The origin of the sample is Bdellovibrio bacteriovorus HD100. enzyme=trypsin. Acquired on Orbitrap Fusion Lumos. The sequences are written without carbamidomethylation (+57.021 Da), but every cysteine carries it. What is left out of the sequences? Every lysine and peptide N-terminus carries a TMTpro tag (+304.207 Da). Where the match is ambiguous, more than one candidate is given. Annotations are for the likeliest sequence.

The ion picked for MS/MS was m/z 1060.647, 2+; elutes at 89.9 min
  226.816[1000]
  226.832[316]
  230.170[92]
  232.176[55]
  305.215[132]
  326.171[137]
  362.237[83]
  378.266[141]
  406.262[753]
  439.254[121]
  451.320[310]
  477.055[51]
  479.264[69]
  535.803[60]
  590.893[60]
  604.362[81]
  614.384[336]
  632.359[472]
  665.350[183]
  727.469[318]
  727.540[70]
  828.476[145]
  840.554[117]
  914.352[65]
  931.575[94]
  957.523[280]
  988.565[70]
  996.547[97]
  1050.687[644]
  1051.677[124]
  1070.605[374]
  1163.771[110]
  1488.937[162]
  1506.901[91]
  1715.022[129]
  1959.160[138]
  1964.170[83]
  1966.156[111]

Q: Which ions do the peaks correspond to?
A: b1 406.262, y6 1050.687, b3 632.359, b7 1070.605, y2 614.384, y3 727.469, y1 451.320, b6 957.523, int(PEPVEL) 665.350, y10 1488.937, b5 828.476, a1 378.266, int(EPV) 326.171, cleaved tag 305.215, y12 1715.022, int(PVEL) 439.254, y4 840.554, y7 1163.771, b11 1506.901, a3 604.362

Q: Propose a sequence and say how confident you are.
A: TPEPVELPLILYK
Conf.: very high, 99%
Other possibilities: n/a

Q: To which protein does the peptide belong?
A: Lipoprotein (Bd1037, Q6MP30), residues 131 to 143.

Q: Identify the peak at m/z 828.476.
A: The peak at m/z 828.476 comes from b5, that is, the first 5 residues (TPEPV), charge 1+.